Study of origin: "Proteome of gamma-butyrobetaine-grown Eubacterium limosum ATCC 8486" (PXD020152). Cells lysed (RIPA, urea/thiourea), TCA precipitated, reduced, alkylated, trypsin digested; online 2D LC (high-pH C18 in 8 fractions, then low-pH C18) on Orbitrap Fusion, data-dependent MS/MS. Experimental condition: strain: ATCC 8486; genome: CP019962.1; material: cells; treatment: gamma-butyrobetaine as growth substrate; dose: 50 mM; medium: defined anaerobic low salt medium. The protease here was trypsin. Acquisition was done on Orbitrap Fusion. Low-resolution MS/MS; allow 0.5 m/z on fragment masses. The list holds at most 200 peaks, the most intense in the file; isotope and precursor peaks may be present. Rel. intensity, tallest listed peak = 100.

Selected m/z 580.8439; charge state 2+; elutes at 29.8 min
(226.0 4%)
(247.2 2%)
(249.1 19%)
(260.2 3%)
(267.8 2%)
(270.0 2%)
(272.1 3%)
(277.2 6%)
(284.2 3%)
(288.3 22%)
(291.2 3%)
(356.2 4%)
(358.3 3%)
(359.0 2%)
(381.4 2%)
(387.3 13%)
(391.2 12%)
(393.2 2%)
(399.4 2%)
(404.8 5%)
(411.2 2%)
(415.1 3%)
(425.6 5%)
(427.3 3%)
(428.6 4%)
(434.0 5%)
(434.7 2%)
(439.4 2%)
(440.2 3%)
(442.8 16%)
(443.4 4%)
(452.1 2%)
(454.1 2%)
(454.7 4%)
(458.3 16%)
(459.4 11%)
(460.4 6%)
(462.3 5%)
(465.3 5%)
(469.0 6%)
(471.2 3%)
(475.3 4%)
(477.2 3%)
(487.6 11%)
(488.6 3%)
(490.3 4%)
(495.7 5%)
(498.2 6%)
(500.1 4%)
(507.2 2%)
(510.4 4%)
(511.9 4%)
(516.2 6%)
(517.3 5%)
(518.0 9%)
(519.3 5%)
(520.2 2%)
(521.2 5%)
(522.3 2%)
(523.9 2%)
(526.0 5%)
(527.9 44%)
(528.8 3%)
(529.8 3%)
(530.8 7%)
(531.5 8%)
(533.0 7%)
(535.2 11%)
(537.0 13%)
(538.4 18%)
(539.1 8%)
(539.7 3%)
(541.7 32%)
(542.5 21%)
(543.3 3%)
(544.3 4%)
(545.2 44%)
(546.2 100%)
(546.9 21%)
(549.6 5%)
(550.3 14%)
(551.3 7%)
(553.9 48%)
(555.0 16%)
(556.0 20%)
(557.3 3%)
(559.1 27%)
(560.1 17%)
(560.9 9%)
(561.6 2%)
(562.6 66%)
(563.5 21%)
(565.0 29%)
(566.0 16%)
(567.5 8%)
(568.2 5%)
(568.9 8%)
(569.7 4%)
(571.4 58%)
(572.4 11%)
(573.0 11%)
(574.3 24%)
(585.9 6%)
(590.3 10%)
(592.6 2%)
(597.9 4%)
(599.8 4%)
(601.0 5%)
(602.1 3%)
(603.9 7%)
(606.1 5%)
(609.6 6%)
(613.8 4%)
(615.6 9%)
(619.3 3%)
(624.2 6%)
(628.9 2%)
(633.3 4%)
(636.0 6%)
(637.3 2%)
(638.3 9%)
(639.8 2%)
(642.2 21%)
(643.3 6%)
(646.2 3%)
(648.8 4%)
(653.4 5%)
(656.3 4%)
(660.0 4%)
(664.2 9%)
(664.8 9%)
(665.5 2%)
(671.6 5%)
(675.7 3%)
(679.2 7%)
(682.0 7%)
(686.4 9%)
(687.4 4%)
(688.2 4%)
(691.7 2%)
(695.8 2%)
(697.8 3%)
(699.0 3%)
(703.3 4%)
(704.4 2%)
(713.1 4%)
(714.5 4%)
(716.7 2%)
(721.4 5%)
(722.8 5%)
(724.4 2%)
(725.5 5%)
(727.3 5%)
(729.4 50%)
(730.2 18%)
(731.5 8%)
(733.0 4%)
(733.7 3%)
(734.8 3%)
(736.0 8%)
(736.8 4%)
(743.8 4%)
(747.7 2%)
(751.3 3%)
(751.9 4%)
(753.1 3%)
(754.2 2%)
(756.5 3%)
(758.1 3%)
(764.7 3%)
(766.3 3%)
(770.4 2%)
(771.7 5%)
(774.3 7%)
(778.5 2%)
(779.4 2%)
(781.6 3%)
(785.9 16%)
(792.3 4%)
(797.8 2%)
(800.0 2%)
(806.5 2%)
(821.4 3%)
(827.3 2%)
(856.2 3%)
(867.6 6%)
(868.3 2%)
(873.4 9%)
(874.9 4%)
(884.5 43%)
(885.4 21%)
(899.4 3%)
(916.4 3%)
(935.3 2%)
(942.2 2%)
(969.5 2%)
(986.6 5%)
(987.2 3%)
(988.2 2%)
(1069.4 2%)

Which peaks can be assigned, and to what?
ion	m/z
y2 +LR	288.3
y3 +V	387.3
y4 +A	458.3
y5 +I	571.4
y8 +NQA	884.5
y8++	442.8
b2 +YI	277.2
b3 +N	391.2
b4 +Q	519.3
b5 +A	590.3
b6 +I	703.3
b8 +AV	873.4
b9 +L	986.6
b9-NH3	969.5
a2	249.1
b4 iso1	520.2
y5 iso1	572.4
b6 iso1	704.4
y8 iso1	885.4

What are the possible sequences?
YINQAIAVLR
Confidence: confident, 99%

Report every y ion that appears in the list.
y2, y3, y4, y5 and y8.